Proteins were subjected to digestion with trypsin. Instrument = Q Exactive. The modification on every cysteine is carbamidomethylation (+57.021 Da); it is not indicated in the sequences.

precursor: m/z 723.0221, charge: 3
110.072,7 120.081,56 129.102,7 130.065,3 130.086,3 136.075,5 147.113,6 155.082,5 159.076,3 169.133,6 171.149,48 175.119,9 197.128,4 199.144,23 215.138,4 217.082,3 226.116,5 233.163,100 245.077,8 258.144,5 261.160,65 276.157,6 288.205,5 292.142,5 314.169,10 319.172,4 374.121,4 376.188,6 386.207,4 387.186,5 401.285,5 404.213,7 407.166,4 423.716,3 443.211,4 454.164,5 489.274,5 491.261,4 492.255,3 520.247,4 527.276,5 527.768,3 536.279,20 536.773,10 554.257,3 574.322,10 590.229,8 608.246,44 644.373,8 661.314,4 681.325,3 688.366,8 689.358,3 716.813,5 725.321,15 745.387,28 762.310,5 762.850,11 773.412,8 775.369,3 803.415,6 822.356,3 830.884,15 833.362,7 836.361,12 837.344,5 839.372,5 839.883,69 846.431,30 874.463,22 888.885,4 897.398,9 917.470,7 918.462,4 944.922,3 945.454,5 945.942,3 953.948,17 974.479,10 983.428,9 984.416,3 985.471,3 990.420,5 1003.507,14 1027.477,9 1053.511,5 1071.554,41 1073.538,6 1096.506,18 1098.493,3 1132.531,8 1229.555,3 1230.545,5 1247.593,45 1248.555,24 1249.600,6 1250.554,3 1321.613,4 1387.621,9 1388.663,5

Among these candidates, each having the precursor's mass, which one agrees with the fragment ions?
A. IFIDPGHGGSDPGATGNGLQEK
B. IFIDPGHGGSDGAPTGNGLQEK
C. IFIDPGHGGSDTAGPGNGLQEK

Answer: A

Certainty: 0.99
Marked peaks: 147.113 = y(1)+ +K; 276.157 = y(2)+ +E; 404.213 = y(3)+ +Q; 574.322 = y(5)+ +GL; 688.366 = y(6)+ +N; 745.387 = y(7)+ +G; 846.431 = y(8)+ +T; 423.716 = y(8)++; 917.470 = y(9)+ +A; 974.479 = y(10)+ +G; 1071.554 = y(11)+ +P; 536.279 = y(11)++; 1387.621 = y(15)+; 762.850 = y(16)++ +H; 839.883 = y(18)++ +PG; 897.398 = y(19)++ +D; 953.948 = y(20)++ +I; 1027.477 = y(21)++ +F; 261.160 = b(2)+ +IF; 489.274 = b(4)+ +ID; 1096.506 = b(11)+; 1321.613 = b(14)+ +PGA; 661.314 = b(14)++; 129.102 = y(1)-H2O+; 130.086 = y(1)-NH3+; 258.144 = y(2)-H2O+; 386.207 = y(3)-H2O+; 387.186 = y(3)-NH3+; 527.276 = y(11)-H2O++; 527.768 = y(11)-NH3++; 830.884 = y(18)-H2O++; 888.885 = y(19)-NH3++; 233.163 = a(2)+; 155.082 = int(PG); 159.076 = int(TG); 226.116 = int(PGA); 292.142 = int(PGH); 376.188 = int(FID); 407.166 = int(DPGH); 110.072 = H immonium; 120.081 = F immonium